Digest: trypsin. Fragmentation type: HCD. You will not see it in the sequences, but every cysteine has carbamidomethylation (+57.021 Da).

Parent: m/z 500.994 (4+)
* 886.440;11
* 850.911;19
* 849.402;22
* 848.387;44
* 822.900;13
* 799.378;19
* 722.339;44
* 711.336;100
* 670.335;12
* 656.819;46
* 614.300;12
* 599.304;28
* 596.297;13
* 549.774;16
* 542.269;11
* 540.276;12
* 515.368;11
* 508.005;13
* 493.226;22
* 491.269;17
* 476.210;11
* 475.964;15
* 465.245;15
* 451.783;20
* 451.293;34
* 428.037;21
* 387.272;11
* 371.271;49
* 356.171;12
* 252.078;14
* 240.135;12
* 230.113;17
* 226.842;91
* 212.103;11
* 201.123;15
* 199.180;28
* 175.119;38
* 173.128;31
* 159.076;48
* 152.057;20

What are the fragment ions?
175.119 (y1 +R) | 711.336 (y6) | 356.171 (y6++) | 848.387 (y7 +H) | 493.226 (y8++ +H) | 549.774 (y9++ +L) | 599.304 (y10++ +V) | 656.819 (y11++ +D) | 722.339 (y12++ +M) | 850.911 (y15++ +GSL) | 886.440 (y16++ +A) | 159.076 (b2 +TG) | 230.113 (b3 +A) | 212.103 (b3-H2O) | 540.276 (b7-H2O) | 173.128 (internal SL-CO) | 201.123 (internal SL) | 465.245 (internal DVLH)

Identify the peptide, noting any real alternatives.
TGAAGSLMDVLHHPGMNHR - very high, 99%